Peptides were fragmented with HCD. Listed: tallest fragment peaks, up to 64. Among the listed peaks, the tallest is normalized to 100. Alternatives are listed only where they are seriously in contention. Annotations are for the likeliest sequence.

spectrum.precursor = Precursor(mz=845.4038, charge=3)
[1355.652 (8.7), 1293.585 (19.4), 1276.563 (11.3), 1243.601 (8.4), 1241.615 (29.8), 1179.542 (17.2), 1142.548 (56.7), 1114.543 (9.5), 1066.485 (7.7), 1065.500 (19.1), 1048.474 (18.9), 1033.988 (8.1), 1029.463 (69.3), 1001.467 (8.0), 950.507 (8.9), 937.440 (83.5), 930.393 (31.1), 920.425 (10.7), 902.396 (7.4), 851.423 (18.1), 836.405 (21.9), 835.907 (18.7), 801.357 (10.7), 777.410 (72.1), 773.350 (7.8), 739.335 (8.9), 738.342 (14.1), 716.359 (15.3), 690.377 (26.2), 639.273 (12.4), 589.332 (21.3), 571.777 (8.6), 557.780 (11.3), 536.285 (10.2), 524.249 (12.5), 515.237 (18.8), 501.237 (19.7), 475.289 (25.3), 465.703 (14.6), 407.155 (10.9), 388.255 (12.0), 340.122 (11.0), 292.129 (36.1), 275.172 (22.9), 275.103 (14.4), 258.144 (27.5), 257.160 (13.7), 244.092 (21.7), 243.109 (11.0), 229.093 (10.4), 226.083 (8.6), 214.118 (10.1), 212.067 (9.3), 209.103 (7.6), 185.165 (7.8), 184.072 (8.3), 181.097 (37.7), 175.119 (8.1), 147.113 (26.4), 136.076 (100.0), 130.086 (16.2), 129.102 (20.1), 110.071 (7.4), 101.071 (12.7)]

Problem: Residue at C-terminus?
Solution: Lysine [K].

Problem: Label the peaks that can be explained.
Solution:
y1 +K: 147.113
y2 +Q: 275.172
y3 +L: 388.255
y4 +S: 475.289
y5 +N: 589.332
y6 +T: 690.377
y7 +S: 777.410
y8 +C(+57.02): 937.440
y9 +Q: 1065.500
y10 +N: 1179.542
y11 +N: 1293.585
b2 +YQ: 292.129
b3 +D: 407.155
b7: 801.357
b8 +E: 930.393
b8++: 465.703
b9 +V: 1029.463
b9++: 515.237
b10 +I: 1142.548
b10++: 571.777
b11 +V: 1241.615
b12 +N: 1355.652
y1-H2O: 129.102
y1-NH3: 130.086
y2-H2O: 257.160
y2-NH3: 258.144
y9-NH3: 1048.474
y9-H2O++: 524.249
y11-NH3: 1276.563
b2-NH3: 275.103
a8: 902.396
a9: 1001.467
internal VN: 214.118
internal NN: 229.093
internal NQ: 243.109
internal QD: 244.092
imm. Q: 101.071
imm. H: 110.071
imm. Y: 136.076

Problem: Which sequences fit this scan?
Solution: YQDSLGHEVIVNNQC(+57.02)STNSLQK
Estimated confidence: near certain

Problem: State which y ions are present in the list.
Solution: y1, y2, y3, y4, y5, y6, y7, y8, y9, y10 and y11.

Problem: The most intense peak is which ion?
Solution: Peak at m/z 136.076, assigned imm. Y: the immonium ion of tyrosine.